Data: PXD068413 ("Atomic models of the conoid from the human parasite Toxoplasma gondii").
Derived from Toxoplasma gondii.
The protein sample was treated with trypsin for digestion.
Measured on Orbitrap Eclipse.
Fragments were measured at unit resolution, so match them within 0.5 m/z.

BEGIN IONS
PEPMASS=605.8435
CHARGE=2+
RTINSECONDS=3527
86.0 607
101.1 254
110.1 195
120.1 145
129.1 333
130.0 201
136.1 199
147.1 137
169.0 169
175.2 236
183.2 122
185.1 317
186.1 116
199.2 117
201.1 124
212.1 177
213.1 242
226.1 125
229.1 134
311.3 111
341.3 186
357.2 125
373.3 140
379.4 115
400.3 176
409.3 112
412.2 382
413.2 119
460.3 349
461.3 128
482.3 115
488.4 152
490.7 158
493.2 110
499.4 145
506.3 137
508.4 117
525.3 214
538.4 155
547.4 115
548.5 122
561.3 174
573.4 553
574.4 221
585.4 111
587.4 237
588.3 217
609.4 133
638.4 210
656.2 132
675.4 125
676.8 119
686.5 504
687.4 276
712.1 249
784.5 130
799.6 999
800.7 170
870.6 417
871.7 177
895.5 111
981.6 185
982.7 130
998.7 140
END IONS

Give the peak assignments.
  175.2 y(1) +R
  373.3 y(3) +PT
  460.3 y(4) +S
  573.4 y(5) +L
  686.5 y(6) +I
  799.6 y(7) +L
  400.3 y(7)++
  870.6 y(8) +A
  998.7 y(9) +Q
  548.5 y(10)++ +P
  213.1 b(2) +DP
  341.3 b(3) +Q
  412.2 b(4) +A
  525.3 b(5) +L
  638.4 b(6) +I
  981.6 y(9)-NH3
  508.4 b(5)-NH3
  185.1 a(2)
  86.0 Imm-L/I
  413.2 b(4) 13C
  461.3 y(4) 13C
  574.4 y(5) 13C
  687.4 y(6) 13C
  800.7 y(7) 13C
  871.7 y(8) 13C
  982.7 y(9)-NH3 13C

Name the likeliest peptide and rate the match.
1. DPQALILSPTR (99%)

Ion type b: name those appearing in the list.
b2, b3, b4, b5 and b6.